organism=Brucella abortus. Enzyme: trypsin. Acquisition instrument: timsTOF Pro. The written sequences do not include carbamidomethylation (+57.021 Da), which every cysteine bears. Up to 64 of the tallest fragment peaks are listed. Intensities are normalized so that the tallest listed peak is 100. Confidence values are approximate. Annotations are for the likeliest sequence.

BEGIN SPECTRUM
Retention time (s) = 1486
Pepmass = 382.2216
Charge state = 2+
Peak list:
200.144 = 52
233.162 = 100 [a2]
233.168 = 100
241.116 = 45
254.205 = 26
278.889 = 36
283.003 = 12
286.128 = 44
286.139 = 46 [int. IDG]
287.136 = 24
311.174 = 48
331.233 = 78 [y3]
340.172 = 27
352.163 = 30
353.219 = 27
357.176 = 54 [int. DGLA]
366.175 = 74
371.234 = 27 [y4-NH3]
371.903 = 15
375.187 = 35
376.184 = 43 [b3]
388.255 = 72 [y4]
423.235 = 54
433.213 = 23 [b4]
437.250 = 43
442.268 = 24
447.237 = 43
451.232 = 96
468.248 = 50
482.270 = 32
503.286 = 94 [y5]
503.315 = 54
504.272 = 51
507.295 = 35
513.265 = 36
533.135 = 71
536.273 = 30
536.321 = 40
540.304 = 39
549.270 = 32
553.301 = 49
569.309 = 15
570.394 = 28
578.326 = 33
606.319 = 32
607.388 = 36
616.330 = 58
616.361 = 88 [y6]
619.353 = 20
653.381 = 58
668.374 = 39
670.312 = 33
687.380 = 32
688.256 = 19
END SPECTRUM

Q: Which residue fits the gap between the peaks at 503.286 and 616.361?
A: The two peaks differ by 113.075; this matches leucine or isoleucine (L/I), residue mass 113.084.

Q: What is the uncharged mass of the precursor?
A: 762.429 Da, obtained as 2 × (m/z − 1.00728).

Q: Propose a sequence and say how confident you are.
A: FIDGLAK
Match confidence: high
Also possible: none

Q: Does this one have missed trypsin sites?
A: It has none.

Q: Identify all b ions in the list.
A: b3 and b4.

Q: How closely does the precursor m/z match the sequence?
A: m/z calculated: 382.2211. Resulting error: +1.4 ppm.